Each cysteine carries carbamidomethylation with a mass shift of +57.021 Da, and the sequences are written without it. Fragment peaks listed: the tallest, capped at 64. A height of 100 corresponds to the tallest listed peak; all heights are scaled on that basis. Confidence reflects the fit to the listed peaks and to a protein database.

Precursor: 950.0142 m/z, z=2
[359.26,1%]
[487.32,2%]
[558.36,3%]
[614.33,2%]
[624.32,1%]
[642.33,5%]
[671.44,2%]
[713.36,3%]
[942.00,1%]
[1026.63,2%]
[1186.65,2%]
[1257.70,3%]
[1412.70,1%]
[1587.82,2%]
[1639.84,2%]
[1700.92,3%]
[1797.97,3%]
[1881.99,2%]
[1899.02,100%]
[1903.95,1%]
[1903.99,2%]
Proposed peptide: TPLCGIACQNIIAQVIK (0.99)
Mods: only the fixed ones
Calculated mass: 1898.0118 Da
Matched intensity: 94%
Bond coverage: 11 of 16
Interpreted peaks:
y3+: 359.26
y4+: 487.32
y5+: 558.36
y6+: 671.44
y9+: 1026.63
y10+: 1186.65
y11+: 1257.70
y14+: 1587.82
y15+: 1700.92
y16+: 1797.97
b6+: 642.33
b7+: 713.36
b13+: 1412.70
b15+: 1639.84
b6-H2O+: 624.32
p+: 1899.02

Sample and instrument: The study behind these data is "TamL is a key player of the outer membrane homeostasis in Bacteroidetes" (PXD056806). Taxonomy: Flavobacterium johnsoniae. Recorded for this sample: medium: CYE medium. The sample was digested using trypsin. Source instrument: timsTOF Pro.